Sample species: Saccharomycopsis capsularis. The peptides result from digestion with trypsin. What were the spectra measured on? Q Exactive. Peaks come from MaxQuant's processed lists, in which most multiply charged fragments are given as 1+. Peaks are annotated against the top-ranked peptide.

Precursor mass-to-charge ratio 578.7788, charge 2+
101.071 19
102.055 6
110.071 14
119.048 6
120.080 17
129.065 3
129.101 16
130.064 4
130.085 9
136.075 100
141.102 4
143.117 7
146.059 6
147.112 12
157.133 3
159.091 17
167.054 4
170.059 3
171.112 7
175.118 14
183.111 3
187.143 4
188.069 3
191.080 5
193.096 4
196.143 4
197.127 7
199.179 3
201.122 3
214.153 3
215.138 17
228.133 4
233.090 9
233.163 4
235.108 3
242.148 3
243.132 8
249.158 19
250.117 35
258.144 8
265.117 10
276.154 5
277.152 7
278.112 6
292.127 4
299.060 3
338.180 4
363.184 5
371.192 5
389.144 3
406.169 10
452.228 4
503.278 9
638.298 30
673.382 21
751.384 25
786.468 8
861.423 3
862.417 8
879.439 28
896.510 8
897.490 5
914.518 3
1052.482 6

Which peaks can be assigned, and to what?
y1 175.118, y2 338.180, y4 638.298, y5 751.384, y6 879.439, b2 278.112, b3 406.169, y6-NH3 862.417, b3-NH3 389.144, a2 250.117, internal QI-CO 214.153, internal QI 242.148, internal YQ 292.127, immonium Q 101.071, immonium Y 136.075, immonium W 159.091

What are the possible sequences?
NYQIWNYR, probability 99%

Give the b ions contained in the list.
b2 and b3.

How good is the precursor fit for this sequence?
Expected m/z 578.7803; deviation -2.7 ppm.